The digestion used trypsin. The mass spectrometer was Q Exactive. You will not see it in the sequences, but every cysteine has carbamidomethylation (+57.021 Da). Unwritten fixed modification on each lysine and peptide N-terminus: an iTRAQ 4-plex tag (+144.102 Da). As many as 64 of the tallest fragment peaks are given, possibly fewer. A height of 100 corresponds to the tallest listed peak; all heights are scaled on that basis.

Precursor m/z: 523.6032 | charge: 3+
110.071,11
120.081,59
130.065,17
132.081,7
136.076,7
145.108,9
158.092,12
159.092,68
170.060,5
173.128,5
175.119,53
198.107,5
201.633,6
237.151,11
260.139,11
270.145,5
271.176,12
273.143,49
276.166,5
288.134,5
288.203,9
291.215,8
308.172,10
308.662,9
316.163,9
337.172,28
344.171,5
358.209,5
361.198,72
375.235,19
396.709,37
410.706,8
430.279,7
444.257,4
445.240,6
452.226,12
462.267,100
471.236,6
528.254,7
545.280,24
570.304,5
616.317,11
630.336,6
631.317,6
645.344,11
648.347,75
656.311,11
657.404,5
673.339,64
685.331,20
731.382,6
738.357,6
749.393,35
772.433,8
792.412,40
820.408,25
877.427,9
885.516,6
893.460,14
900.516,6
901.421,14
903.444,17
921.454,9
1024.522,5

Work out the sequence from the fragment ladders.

Given a precursor m/z of 523.6032 and a charge of 3+, the neutral mass equals 1567.788 Da.

Series: y; read from: C-terminus; start: water plus a proton (19.018):
y1 175.119: +156.101 = R
y2 288.203: +113.084 = L/I
y3 375.235: +87.032 = S
y4 462.267: +87.032 = S
y5 648.347: +186.080 = W
y6 749.393: +101.046 = T
y ion 1024.522: +275.129 = possibly F + Q
Last y ion to whole peptide (MH+): 544.27 = an open gap

Here is the b series, read from the N-terminus and starting from a proton (1.007):
b ion 545.280: +544.273 = an open gap
b ion 616.317: +71.037 = A
b ion 673.339: +57.022 = G
b ion 820.408: +147.069 = F
b ion 921.454: +101.046 = T

Putting the steps together: [gap 544.273]AGFTWSSLR. This is not a full sequence. Leu and Ile weigh the same, so both are written L.

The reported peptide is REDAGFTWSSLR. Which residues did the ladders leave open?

544.273 = (+144.10)-RED (calculated 544.273)
The whole peptide comes to 1567.786 Da, against 1567.788 measured.

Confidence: confident
Peaks accounted for: immonium F at 120.081, tag ion at 145.108, y1-NH3 at 158.092, immonium W at 159.092, y1 at 175.119, int. TW-CO at 260.139, y2-NH3 at 271.176, b3++ at 273.143, int. TW at 288.134, y2 at 288.203, b4++ at 308.662, y5-NH3++ at 316.163, b5++ at 337.172, y3-NH3 at 358.209, y3 at 375.235, b6++ at 410.706, y4-H2O at 444.257, y4-NH3 at 445.240, b7-H2O++ at 452.226, y4 at 462.267, b3-NH3 at 528.254, b3 at 545.280, b4 at 616.317, y5-H2O at 630.336, y5-NH3 at 631.317, a5 at 645.344, y5 at 648.347, b5-NH3 at 656.311, b5 at 673.339, y6-H2O at 731.382, y6 at 749.393, a6 at 792.412, b6 at 820.408, a7 at 893.460, b7-H2O at 903.444, b7 at 921.454, y9 at 1024.522